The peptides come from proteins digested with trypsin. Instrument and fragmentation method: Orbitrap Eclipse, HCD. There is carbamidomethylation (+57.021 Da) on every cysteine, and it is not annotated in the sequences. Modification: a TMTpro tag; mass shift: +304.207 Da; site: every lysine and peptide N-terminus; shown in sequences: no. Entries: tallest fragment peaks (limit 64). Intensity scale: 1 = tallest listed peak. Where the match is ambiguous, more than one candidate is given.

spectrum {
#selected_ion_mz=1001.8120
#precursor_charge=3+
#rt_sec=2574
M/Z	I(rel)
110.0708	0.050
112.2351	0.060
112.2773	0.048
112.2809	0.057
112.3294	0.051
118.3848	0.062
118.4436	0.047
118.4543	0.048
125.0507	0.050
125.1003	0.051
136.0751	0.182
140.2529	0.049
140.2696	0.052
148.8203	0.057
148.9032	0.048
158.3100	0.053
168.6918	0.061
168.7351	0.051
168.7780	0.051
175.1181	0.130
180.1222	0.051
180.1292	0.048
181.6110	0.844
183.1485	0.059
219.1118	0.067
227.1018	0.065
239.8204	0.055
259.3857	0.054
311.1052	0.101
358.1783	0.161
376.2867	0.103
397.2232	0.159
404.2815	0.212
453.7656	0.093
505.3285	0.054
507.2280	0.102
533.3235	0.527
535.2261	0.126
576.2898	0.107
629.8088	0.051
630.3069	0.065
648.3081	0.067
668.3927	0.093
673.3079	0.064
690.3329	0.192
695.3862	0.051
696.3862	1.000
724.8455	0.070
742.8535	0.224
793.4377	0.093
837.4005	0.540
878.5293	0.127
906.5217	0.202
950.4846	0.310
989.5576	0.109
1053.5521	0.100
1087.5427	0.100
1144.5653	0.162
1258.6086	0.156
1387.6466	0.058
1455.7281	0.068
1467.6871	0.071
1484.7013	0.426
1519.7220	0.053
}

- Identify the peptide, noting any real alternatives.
  #1 VEYPIM[Oxidation]YSTDPENGHIFNCIQR | 99%

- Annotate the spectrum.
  {"immonium H": 110.0708, "immonium Y": 136.0751, "y1": 175.1181, "internal PE": 227.1018, "internal M[Oxidation]Y": 311.1052, "internal PIM[Oxidation]": 358.1783, "a1": 376.2867, "b1": 404.2815, "a2": 505.3285, "b2": 533.3235, "internal PENGH": 535.2261, "y4": 576.2898, "y10(2+)": 629.8088, "y10(2+)+i": 630.3069, "internal PENGHI": 648.3081, "a3": 668.3927, "y5-NH3": 673.3079, "y5": 690.3329, "b3": 696.3862, "y12(2+)": 742.8535, "b4": 793.4377, "y6": 837.4005, "a5": 878.5293, "b5": 906.5217, "y7": 950.4846, "b6-CH4SO": 989.5576, "b6": 1053.5521, "y8": 1087.5427, "y9": 1144.5653, "y10": 1258.6086, "y11": 1387.6466, "b10-CH4SO": 1455.7281, "y12-NH3": 1467.6871, "y12": 1484.7013, "b10": 1519.7220}